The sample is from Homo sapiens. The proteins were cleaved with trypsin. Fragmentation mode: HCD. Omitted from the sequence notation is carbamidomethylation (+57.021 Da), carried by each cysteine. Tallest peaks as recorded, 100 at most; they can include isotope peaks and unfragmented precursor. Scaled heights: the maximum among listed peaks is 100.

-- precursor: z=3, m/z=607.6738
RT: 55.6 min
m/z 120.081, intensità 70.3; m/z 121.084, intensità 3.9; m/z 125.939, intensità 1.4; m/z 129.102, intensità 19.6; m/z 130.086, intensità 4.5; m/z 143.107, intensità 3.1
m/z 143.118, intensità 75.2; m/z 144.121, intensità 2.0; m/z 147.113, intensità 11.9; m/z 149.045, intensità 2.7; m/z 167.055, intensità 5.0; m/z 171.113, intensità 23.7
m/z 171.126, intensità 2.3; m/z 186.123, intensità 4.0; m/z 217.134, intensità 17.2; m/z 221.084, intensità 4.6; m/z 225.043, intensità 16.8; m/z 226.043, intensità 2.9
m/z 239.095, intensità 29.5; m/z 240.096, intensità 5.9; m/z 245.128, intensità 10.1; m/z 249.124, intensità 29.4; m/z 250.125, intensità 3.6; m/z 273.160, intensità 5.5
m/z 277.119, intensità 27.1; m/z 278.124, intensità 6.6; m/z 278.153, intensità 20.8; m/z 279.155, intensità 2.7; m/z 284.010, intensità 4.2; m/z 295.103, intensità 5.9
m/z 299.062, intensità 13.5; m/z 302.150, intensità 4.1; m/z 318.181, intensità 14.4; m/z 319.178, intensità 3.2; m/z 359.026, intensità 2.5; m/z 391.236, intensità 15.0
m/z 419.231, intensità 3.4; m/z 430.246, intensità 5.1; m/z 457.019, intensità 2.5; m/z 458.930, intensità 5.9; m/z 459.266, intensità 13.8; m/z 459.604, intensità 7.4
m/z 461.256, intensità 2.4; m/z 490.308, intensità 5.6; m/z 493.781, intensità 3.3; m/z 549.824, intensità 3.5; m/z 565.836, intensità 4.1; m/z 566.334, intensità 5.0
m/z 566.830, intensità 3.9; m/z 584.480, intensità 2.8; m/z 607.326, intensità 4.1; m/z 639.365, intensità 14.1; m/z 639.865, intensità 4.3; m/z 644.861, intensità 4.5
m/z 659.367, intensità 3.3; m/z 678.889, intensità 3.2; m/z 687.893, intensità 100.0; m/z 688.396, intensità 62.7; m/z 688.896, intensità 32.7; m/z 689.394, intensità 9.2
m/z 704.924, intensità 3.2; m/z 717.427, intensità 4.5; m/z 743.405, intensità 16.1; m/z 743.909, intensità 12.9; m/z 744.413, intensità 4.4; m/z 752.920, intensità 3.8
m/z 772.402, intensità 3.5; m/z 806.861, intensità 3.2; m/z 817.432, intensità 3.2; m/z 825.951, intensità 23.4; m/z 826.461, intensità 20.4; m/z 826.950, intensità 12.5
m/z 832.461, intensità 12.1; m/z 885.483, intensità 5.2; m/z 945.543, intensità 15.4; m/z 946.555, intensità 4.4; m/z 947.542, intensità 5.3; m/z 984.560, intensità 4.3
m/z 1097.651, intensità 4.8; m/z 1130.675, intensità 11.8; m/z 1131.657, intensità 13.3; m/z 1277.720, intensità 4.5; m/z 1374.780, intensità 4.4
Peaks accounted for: 147.113 -> y1, 278.153 -> y2, 391.236 -> y3, 490.308 -> y4, 717.427 -> y6, 832.461 -> y7, 945.543 -> y8, 1130.675 -> y10, 565.836 -> y10^2, 1277.720 -> y11, 639.365 -> y11^2, 1374.780 -> y12, 687.893 -> y12^2, 825.951 -> y14^2, 171.113 -> b2, 318.181 -> b3, 129.102 -> y1-H2O, 130.086 -> y1-NH3, 678.889 -> y12-H2O^2, 743.405 -> y13-H2O^2, 817.432 -> y14-NH3^2, 143.118 -> a2, 186.123 -> GK internal, 217.134 -> PF-CO internal, 245.128 -> PF internal, 249.124 -> FE-CO internal, 277.119 -> FE internal, 302.150 -> PFG internal, 430.246 -> PFGK internal, 120.081 -> imm. F, 121.084 -> imm. F 13C, 144.121 -> a2 13C, 250.125 -> FE-CO internal 13C, 278.124 -> FE internal 13C, 279.155 -> y2 13C, 566.334 -> y10^2 13C, 639.865 -> y11^2 13C, 688.396 -> y12^2 13C, 688.896 -> y12^2 13C2, 689.394 -> y12^2 13C3, 743.909 -> y13-H2O^2 13C, 744.413 -> y13-H2O^2 13C2
Peptide: GIFEPFGKIDNIVLMK (prob. 99%)
Mods: none | Molecular formula: C86H137N19O22S | Explained intensity: 74% | Bonds covered: 12 of 15 | Source protein: Probable RNA-binding protein 23 (RBM23, Q86U06) | Measured neutral mass: 1820.000 Da | Stretches of unproven order: G1-I2, G7-K8, N11-I12